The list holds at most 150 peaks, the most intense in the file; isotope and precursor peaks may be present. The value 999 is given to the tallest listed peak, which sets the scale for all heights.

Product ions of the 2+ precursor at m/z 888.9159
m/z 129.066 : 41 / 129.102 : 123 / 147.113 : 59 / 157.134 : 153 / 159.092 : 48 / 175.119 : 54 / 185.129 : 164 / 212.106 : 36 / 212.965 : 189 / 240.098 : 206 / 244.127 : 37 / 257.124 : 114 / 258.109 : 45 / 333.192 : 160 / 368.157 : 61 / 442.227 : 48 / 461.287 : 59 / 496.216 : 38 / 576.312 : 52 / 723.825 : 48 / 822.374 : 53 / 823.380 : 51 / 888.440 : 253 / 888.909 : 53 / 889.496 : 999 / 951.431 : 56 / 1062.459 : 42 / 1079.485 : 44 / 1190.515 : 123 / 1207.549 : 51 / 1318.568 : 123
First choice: ALEQQQQEMDDKWK
ID confidence: 0.99
Modifications: none | Elemental formula: C75H117N21O27S | Calculated monoisotopic mass: 1775.8148 Da | Precursor mass error: +1.3 ppm | Explained intensity: 52% | Backbone bonds with an ion: 10 of 13 | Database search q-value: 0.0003 | From protein: Septin-7 (DPMN_193082, A0A9D3Y618) | Order taken from the database: A1-L2, E3-Q4, M9-D10
Matched peaks: 240.10 int EQ-H2O | 185.13 b2+ | 333.19 y2+ | 157.13 a2+ | 129.10 y1-H2O+ | 1318.57 y10-NH3+ | 1190.52 y9-NH3+ | 257.12 int QQ | 147.11 y1+ | 461.29 y3+ | 951.43 y7+ | 888.91 precursor++ | 822.37 y6+ | 576.31 y4+ | 1207.55 y9+ | 823.38 y6+ isotope | 723.83 y11-NH3++ | 159.09 imm W | 442.23 b4+ | 258.11 int EQ | 1079.49 y8+ | 1062.46 y8-NH3+

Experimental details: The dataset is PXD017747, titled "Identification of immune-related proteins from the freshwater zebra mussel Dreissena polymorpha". The sample material stems from Dreissena polymorpha. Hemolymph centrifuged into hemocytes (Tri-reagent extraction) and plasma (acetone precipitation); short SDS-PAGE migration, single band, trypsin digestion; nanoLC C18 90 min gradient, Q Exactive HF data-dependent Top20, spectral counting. Proteins were cut into peptides with trypsin. Measurements were performed with Q Exactive HF as the instrument.